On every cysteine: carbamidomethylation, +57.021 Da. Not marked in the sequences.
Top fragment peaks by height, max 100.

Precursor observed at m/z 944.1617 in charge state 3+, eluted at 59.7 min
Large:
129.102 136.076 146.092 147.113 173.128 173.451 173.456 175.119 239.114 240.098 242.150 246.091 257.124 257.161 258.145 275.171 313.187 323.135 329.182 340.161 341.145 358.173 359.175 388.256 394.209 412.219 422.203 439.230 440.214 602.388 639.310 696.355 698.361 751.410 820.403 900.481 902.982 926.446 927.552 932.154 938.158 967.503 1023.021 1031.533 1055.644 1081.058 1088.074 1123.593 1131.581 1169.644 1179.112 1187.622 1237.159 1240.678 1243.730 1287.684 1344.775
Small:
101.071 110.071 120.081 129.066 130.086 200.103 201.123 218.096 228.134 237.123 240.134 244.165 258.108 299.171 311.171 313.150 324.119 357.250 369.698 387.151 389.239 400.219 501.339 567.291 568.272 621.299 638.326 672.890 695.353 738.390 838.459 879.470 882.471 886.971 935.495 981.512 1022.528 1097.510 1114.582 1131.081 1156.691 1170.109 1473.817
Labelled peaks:
a1	101.071
y1-H2O	129.102
y1-NH3	130.086
y1	147.113
int TV-CO	173.128
int QA	200.103
int TV	201.123
int VQ	228.134
b2-H2O	239.114
b2-NH3	240.098
int IQ	242.150
b2	257.124
y2-H2O	257.161
int QE	258.108
y2-NH3	258.145
y2	275.171
int VQA	299.171
int QTV-H2O	311.171
int QAI	313.187
int QTV	329.182
b3-H2O	340.161
b3-NH3	341.145
b3	358.173
int QEE	387.151
y3	388.256
int TVQA	400.219
b4-H2O	439.230
b4-NH3	440.214
y4	501.339
b5-H2O	567.291
b5-NH3	568.272
y5	602.388
b6-H2O	638.326
b6-NH3	639.310
y12++	672.890
b7-H2O	751.410
y15++	838.459
b8-H2O	879.470
y16++	902.982
y8	927.552
precursor-H2O+++	938.158
y17++	967.503
y18-H2O++	1022.528
y18-NH3++	1023.021
y18++	1031.533
y9	1055.644
y19++	1088.074
y20-H2O++	1114.582
y20++	1123.593
y10	1156.691
y21-NH3++	1179.112
y21++	1187.622
y22++	1237.159
y11	1243.730
y23++	1287.684
y12	1344.775
y13	1473.817
Interpretation: QQTVQAIQEETTETSTKPLDTLLQK, secure, 99%
Mods: none
Theoretical neutral mass: 2829.4607 Da
From protein: Flagellar hook-length control protein FliK (fliK, A0AA86E464)
Observed mass: 2829.463 Da
Order not shown by the fragments: P18-D20

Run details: The study covers Sulfurospirillum multivorans and Sulfurospirillum cavolei NBRC 109482. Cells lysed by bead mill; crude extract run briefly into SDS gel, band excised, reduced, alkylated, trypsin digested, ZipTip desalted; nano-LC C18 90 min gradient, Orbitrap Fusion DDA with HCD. Experimental condition: material: cells; extract: crude extract, short SDS gel cleanup. The proteins were cleaved with trypsin. Fragmentation by HCD; spectra measured on Orbitrap Fusion.